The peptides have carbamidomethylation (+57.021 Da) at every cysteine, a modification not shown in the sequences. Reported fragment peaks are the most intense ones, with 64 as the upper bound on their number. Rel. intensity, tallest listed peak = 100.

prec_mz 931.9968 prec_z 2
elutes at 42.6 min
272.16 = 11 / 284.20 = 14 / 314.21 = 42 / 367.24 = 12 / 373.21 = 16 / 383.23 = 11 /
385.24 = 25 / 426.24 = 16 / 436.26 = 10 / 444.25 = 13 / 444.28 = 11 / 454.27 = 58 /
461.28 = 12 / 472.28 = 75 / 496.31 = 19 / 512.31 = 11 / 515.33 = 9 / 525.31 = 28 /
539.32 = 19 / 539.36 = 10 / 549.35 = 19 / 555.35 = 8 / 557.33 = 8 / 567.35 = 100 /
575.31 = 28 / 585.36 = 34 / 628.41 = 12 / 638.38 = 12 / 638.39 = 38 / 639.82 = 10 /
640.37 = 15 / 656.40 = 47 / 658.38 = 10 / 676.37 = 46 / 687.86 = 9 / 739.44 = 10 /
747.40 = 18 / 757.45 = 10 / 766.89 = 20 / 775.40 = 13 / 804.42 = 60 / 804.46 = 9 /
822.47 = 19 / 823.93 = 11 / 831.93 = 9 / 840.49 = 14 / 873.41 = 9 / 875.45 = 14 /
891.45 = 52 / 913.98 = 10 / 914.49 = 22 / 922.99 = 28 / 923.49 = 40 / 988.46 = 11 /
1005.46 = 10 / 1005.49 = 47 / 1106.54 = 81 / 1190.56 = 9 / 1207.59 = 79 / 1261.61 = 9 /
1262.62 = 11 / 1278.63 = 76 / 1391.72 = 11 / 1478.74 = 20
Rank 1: TVIASLATTNSGATNNISK - 0.99
Theoretical neutral mass: 1861.9745 Da | Mass error: +2.4 ppm | Bond coverage: 14 of 18 | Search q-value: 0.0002 | Observed mass: 1861.979 Da
Matched peaks:
- b6-18, 567.35
- y11, 1106.54
- y12, 1207.59
- y13, 1278.63
- b5, 472.28
- y8, 804.42
- b5-18, 454.27
- y9, 891.45
- b7, 656.40
- y10, 1005.49
- y6, 676.37
- b3, 314.21
- prec-17^2, 923.49
- b7-18, 638.39
- b6, 585.36
- y5, 575.31
- prec-18^2, 922.99
- b4, 385.24
- y15, 1478.74
- y16-17^2, 766.89
- y7, 747.40
- b9-18, 840.49
- int(VIA), 284.20
- y16^2, 775.40
- y4-17, 444.25
- y4, 461.28
- a7, 628.41
- b4-18, 367.24
- int(IAS), 272.16
- y13-17+i, 1262.62
- a5, 444.28
- y14, 1391.72
- y10-17, 988.46
- b8, 757.45
- b8-18, 739.44
- y13^2, 639.82
- y17^2, 831.93
- y13-17, 1261.61
- y14-17^2, 687.86
- y12-17, 1190.56

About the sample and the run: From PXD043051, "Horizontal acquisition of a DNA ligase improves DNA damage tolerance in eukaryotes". This one is from Adineta vaga. Sample conditions: material: whole animal soluble protein extract. The protein sample was treated with trypsin for digestion. The measurements were made on timsTOF Pro.